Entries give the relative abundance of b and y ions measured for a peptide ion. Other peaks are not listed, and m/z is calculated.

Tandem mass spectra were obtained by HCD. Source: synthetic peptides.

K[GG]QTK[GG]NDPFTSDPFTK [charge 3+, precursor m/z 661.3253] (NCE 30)
147.113	8 [y_1+]
248.160	16 [y_2+]
357.698	3 [b_4++]
371.204	18 [b_2+]
395.229	2 [y_3+]
398.198	2 [y_7++]
414.720	3 [b_5++]
472.233	25 [b_6++]
492.282	100 [y_4+]
520.258	45 [y_9++]
520.760	28 [b_7++]
577.772	3 [y_10++]
594.294	9 [b_8++]
607.309	8 [y_5+]
644.818	5 [b_9++]
688.334	2 [b_10++]
694.341	32 [y_6+]
714.389	11 [b_4+]
745.847	5 [b_11++]
794.374	2 [b_12++]
795.388	86 [y_7+]
806.386	6 [y_13++]
828.432	8 [b_5+]
942.457	37 [y_8+]
943.459	55 [b_6+]
1039.510	49 [y_9+]
1040.512	25 [b_7+]
1154.536	4 [y_10+]
1268.579	2 [y_11+]

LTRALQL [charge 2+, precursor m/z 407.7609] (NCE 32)
132.102	46 [y_1+]
215.139	9 [b_2+]
221.642	2 [b_4++]
260.160	4 [y_2+]
278.184	6 [b_5++]
371.240	23 [b_3+]
442.277	53 [b_4+]
555.361	100 [b_5+]
600.383	16 [y_5+]
683.420	64 [b_6+]
701.430	34 [y_6+]

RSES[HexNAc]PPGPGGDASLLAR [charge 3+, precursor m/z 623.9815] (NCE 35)
175.119	47 [y_1+]
244.140	3 [b_2+]
246.156	10 [y_2+]
359.240	13 [y_3+]
373.183	21 [b_3+]
472.324	12 [y_4+]
478.762	52 [y_10++]
555.799	10 [y_12++]
559.356	32 [y_5+]
604.325	31 [y_13++]
630.393	100 [y_6+]
663.294	34 [b_4+]
745.420	20 [y_7+]
802.442	32 [y_8+]
859.463	75 [y_9+]
914.421	66 [b_7+]
956.516	42 [y_10+]
1013.537	41 [y_11+]
1110.590	31 [y_12+]
1207.643	12 [y_13+]

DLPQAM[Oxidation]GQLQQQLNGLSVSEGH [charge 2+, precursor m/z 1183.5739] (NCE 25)
156.077	4 [y_1+]
213.098	7 [y_2+]
342.141	4 [y_3+]
429.173	22 [y_4+]
454.230	2 [b_4+]
525.267	6 [b_5+]
528.241	6 [y_5+]
615.273	23 [y_6+]
672.302	5 [b_6+]
728.357	3 [y_7+]
729.324	2 [b_7+]
785.379	13 [y_8+]
857.382	4 [b_8+]
899.422	13 [y_9+]
921.444	2 [y_17++]
956.963	6 [y_18++]
970.466	7 [b_9+]
1012.506	8 [y_10+]
1069.518	100 [y_20++]
1098.525	5 [b_10+]
1126.060	2 [y_21++]
1140.564	6 [y_11+]
1226.583	3 [b_11+]
1268.623	5 [y_12+]
1354.642	2 [b_12+]
1396.682	3 [y_13+]
1467.726	2 [b_13+]
1509.766	2 [y_14+]

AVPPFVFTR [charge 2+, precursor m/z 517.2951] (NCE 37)
171.113	7 [b_2+]
175.119	9 [y_1+]
276.167	2 [y_2+]
383.716	63 [y_6++]
423.235	17 [y_3+]
432.242	72 [y_7++]
522.303	37 [y_4+]
669.372	48 [y_5+]
766.425	100 [y_6+]
863.477	28 [y_7+]

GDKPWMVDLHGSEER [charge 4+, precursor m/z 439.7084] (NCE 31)
173.056	6 [b_2+]
175.119	13 [y_1+]
292.645	3 [b_5++]
301.151	2 [b_3+]
304.162	26 [y_2+]
357.662	81 [y_6++]
358.165	23 [b_6++]
398.203	5 [b_4+]
414.204	34 [y_7++]
433.204	3 [y_3+]
471.717	35 [y_8++]
485.894	6 [y_12+++]
520.236	11 [y_4+]
521.252	47 [y_9++]
521.755	21 [b_9++]
528.593	2 [y_13+++]
577.258	100 [y_5+]
584.283	20 [b_5+]
586.772	16 [y_10++]
679.812	5 [y_11++]
714.317	34 [y_6+]
715.323	18 [b_6+]
728.338	8 [y_12++]
827.401	9 [y_7+]
942.428	12 [y_8+]
1041.496	5 [y_9+]
1042.503	2 [b_9+]
1172.536	4 [y_10+]

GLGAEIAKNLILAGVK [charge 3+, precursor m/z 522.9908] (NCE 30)
147.113	37 [y_1+]
171.113	61 [b_2+]
228.134	25 [b_3+]
303.203	35 [y_3+]
374.240	41 [y_4+]
487.324	93 [y_5+]
513.837	32 [y_10++]
570.379	63 [y_11++]
600.408	82 [y_6+]
670.419	29 [y_13++]
698.930	100 [y_14++]
713.492	86 [y_7+]
854.473	29 [b_9+]
955.630	39 [y_9+]
967.557	39 [b_10+]
1026.667	64 [y_10+]
1139.751	26 [y_11+]

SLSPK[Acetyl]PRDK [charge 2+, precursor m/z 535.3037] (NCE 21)
147.113	3 [y_1+]
201.123	18 [b_2+]
288.155	20 [b_3+]
391.730	64 [y_6++]
435.246	100 [y_7++]
491.788	3 [y_8++]
515.294	11 [y_4+]
555.314	4 [b_5+]
685.399	1 [y_5+]
782.452	35 [y_6+]
869.484	18 [y_7+]
923.495	3 [b_8+]

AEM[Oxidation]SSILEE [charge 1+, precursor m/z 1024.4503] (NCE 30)
201.087	25 [b_2+]
348.122	100 [b_3+]
435.154	44 [b_4+]
522.186	47 [b_5+]
635.271	39 [b_6+]
748.355	25 [b_7+]

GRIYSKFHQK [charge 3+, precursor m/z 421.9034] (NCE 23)
147.113	21 [y_1+]
275.171	15 [y_2+]
280.153	21 [y_4++]
344.200	7 [y_5++]
412.230	28 [y_3+]
426.740	12 [b_7++]
490.277	18 [b_4+]
495.269	91 [b_8++]
525.790	8 [y_8++]
559.299	100 [y_4+]
577.309	43 [b_5+]
687.394	8 [y_5+]
705.404	22 [b_6+]